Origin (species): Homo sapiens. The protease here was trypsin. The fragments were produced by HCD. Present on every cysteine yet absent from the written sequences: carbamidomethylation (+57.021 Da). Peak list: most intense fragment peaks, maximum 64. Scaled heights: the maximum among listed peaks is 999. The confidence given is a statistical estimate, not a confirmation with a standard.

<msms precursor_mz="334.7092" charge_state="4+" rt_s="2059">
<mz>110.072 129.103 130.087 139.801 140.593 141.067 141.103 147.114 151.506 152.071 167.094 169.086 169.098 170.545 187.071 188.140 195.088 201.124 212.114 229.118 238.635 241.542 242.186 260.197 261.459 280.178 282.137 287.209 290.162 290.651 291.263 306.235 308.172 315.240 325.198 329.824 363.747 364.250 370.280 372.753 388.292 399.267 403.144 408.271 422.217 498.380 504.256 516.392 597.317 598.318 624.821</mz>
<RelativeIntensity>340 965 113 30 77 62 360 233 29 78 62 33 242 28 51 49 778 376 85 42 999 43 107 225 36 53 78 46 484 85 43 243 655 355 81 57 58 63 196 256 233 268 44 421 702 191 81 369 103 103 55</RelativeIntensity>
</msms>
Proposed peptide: HGINVADIKKLK
Estimated confidence: 0.99
Close rivals: none in contention
Calculated mass: 1334.8034 Da
Mass error: +3.2 ppm
Explained intensity: 71%
Organism: Homo sapiens
Precursor neutral mass: 1334.808 Da
Order not shown by the fragments: H1-G2
Peaks accounted for: {"110.072": "imm. H", "129.103": "y1-H2O", "130.087": "y1-NH3", "147.114": "y1", "167.094": "a2", "187.071": "internal-AD", "195.088": "b2", "201.124": "internal-DI-CO", "229.118": "internal-DI", "242.186": "y2-H2O", "260.197": "y2", "280.178": "a3", "290.162": "b3-H2O", "308.172": "b3", "315.240": "y5++", "363.747": "y6-H2O++", "370.280": "y3-H2O", "372.753": "y6++", "388.292": "y3", "399.267": "y7-H2O++", "408.271": "y7++", "422.217": "b4", "498.380": "y4-H2O", "504.256": "b5-NH3", "516.392": "y4"}